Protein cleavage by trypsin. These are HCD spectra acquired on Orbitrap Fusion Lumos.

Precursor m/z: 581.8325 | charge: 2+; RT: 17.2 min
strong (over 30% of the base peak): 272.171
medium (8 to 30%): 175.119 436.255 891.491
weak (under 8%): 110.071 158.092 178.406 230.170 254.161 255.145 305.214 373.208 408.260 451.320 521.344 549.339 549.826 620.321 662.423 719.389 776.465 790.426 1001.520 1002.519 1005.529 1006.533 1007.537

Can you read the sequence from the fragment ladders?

Precursor m/z 581.8325 at 2+ works out to 1161.650 Da neutral mass.

Beginning at a proton (1.007), read the b ions from the N-terminus:
b1 436.255: +435.248 = M with the terminal +304.21
b2 549.339: +113.084 = L/I
b3 662.423: +113.084 = L/I
b4 776.465: +114.042 = N
b5 891.491: +115.026 = D
Between the last b ion and the whole peptide (MH+ - H2O): 253.16 = tentatively P + R, order unknown

Result: [TMTpro]-MLLND<253.16>, incomplete where a mass is shown. Read L as L or I.

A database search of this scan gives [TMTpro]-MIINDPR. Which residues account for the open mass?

PR weighs 253.154, for the gap of 253.16.
The peptide's calculated mass is 1161.650 Da.

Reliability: near certain
Peak identities: 158.092 y1-NH3, 175.119 y1, 254.161 y2-H2O, 255.145 y2-NH3, 272.171 y2, 305.214 cleaved tag, 408.260 a1, 436.255 b1, 521.344 a2, 549.339 b2, 662.423 b3, 776.465 b4, 891.491 b5